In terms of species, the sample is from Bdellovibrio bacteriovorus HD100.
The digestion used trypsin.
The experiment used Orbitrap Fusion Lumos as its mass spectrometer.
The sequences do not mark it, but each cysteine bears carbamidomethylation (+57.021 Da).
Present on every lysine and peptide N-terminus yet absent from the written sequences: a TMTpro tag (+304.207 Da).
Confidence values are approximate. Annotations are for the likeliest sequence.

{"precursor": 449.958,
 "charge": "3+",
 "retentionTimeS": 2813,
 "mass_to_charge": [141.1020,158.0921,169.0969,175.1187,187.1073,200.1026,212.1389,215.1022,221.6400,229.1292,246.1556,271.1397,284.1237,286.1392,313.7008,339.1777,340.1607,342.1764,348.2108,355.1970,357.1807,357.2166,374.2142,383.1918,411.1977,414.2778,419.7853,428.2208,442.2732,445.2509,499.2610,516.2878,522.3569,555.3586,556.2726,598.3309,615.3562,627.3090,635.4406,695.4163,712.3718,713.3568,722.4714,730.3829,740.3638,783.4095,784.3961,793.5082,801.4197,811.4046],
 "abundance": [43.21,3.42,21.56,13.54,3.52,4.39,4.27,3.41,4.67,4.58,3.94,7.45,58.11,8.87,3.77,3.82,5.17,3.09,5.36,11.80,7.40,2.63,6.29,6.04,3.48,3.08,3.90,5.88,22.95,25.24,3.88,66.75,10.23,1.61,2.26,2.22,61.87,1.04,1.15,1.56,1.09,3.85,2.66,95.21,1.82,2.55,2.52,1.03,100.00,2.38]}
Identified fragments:
| m/z | ion |
|---|---|
| 522.36 | y2+ +AK |
| 635.44 | y3+ +I |
| 722.47 | y4+ +S |
| 793.51 | y5+ +A |
| 442.27 | b1+ +H |
| 221.64 | b1++ |
| 555.36 | b2+ +I |
| 313.70 | b3++ +A |
| 357.22 | b4++ +S |
| 695.42 | b4-H2O+ |
| 348.21 | b4-H2O++ |
| 414.28 | a1+ |
Match: HIASIAK
Estimated probability: 90%
Explained intensity: 9%
Backbone bonds with an ion: 5 of 6
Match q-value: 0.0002
Protein: Putative phosphodiesterase/alkaline phosphatase D (phoD, Q6MK96)
Taxon: Bdellovibrio bacteriovorus
Measured neutral mass: 1346.852 Da